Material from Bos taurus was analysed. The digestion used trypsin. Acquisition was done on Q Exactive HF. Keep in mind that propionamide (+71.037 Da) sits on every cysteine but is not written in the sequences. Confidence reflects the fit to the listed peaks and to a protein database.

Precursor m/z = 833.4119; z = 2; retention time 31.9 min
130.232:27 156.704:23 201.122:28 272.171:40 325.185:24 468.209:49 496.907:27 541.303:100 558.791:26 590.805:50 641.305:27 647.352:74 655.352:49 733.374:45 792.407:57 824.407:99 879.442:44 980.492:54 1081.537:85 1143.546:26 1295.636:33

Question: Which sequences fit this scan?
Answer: EAGLDVTTSHNPATPR
Confidence: 0.99
Runners-up: none found

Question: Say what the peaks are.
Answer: 201.122: int. VT, 272.171: y2+, 468.209: b5-H2O+, 541.303: y5+, 590.805: y11++, 655.352: y6+, 733.374: y14++, 792.407: y7+, 824.407: parent-H2O++, 879.442: y8+, 980.492: y9+, 1081.537: y10+, 1295.636: y12+

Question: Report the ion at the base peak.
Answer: Ion y5+ is the peak at m/z 541.303: the last 5 residues (PATPR), charge 1+.